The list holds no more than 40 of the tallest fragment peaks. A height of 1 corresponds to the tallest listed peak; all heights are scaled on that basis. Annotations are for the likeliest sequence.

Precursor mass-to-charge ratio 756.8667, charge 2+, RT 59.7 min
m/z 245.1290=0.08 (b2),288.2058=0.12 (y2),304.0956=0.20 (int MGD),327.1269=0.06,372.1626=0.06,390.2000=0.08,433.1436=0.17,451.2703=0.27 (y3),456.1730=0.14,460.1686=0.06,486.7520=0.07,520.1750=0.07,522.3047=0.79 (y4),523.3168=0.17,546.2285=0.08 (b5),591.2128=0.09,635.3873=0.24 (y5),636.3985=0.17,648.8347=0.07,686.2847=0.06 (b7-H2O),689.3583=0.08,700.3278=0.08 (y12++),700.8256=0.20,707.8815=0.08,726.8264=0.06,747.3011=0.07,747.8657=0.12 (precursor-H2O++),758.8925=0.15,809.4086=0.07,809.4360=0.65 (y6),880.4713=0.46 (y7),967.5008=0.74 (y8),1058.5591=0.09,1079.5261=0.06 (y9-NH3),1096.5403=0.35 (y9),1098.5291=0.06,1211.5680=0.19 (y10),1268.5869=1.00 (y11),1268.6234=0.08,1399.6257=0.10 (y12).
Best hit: LMGDESAC[+71.0371]IAYIR 99%
Mods: propionamide on C8
Calculated monoisotopic mass: 1511.7112 Da
Matched intensity: 72%
Bond coverage: 11 of 12
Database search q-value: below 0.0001
Protein match: Calcium/calmodulin-dependent protein kinase type II subunit alpha (CAMK2A, Q9UQM7)
Precursor neutral mass: 1511.719 Da
Order not fixed by the main ion series: I12-R13

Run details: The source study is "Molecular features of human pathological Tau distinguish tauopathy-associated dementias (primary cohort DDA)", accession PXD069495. Source organism: Homo sapiens. Sample details: material: cerebral cortex; clinical group: chronic traumatic encephalopathy; extract: sarkosyl-insoluble fraction. enzyme=trypsin. Instrument of acquisition: timsTOF Pro.